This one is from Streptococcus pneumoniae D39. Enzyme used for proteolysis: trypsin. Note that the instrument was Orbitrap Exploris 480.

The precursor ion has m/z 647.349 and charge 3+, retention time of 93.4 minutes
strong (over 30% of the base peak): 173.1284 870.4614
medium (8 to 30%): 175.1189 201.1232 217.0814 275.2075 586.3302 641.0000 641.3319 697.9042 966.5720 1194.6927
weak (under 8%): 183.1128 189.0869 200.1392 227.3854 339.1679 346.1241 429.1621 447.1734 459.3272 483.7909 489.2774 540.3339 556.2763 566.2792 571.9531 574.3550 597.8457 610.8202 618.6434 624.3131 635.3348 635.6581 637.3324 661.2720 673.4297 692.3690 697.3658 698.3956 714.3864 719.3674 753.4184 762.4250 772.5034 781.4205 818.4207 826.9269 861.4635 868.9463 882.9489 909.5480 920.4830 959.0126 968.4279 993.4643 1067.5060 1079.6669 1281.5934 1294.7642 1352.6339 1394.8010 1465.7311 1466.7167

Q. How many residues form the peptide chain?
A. The peptide is 18 residues long.

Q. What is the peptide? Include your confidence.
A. TVSEETVDLGHVVDAIKK
How sure: 0.99

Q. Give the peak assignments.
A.
- 275.2075: y2
- 459.3272: y4
- 574.3550: y5
- 673.4297: y6
- 909.5480: y8
- 966.5720: y9
- 483.7909: y9^2
- 1079.6669: y10
- 540.3339: y10^2
- 1194.6927: y11
- 597.8457: y11^2
- 1394.8010: y13
- 697.9042: y13^2
- 762.4250: y14^2
- 870.4614: y16^2
- 201.1232: b2
- 753.4184: y14-H2O^2
- 861.4635: y16-H2O^2
- 183.1128: b2-H2O
- 173.1284: a2
- 189.0869: int. SE-CO
- 217.0814: int. SE
- 346.1241: int. SEE
- 447.1734: int. SEET

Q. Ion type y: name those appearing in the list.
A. y2, y4, y5, y6, y8, y9, y10, y11, y13, y14 and y16.

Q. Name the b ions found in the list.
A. b2.